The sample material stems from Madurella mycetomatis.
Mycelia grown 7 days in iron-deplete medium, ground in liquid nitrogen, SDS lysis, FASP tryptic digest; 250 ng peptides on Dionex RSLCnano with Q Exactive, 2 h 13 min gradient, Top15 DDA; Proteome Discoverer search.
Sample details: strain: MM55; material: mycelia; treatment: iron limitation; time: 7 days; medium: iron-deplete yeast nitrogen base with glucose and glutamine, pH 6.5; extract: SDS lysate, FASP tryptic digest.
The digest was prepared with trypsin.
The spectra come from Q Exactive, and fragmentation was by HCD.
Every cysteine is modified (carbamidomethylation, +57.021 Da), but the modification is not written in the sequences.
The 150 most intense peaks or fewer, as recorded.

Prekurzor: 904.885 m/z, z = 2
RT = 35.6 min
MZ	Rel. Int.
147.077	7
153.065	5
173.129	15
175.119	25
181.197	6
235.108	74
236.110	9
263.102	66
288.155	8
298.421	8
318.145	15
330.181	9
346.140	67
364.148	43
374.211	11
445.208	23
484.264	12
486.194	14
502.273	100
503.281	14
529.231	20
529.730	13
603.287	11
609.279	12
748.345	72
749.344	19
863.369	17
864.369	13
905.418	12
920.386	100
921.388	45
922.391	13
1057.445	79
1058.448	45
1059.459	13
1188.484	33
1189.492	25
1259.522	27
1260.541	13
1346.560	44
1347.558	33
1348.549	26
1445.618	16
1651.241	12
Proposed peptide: DFTVSAMHGDMDQAQR
Estimated probability: 0.99
Modified residues: none | Chemical formula: C73H113N23O27S2 | Cleavages seen: 12 of 15 | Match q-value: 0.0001 | Protein match: ATP-dependent RNA helicase eIF4A (MMYC01_208751, A0A175VR56) | Position in protein: 287-302 | Organism: Madurella mycetomatis | Residues the ladder does not order: D1-F2, M11-D12, A14-Q15
Peak assignments: 920.386 y8 | 502.273 y4 | 1057.445 y9 | 235.108 a2 | 748.345 y6 | 346.140 b3-H2O | 263.102 b2 | 921.388 y8 isotope | 1058.448 y9 isotope | 1346.560 y12 | 364.148 b3 | 1188.484 y10 | 1347.558 y12 isotope | 1259.522 y11 | 1348.549 y12 2nd isotope | 1189.492 y10 isotope | 175.119 y1 | 445.208 b4-H2O | 529.231 y9++ | 749.344 y6 isotope | 863.369 y7 | 1445.618 y13 | 503.281 y4 isotope | 922.391 y8 2nd isotope | 1059.459 y9 2nd isotope | 529.730 y9++ isotope | 864.369 y7 isotope | 484.264 y4-H2O | 603.287 b6-H2O | 374.211 y3 | 236.110 a2 isotope | 288.155 int(TVS)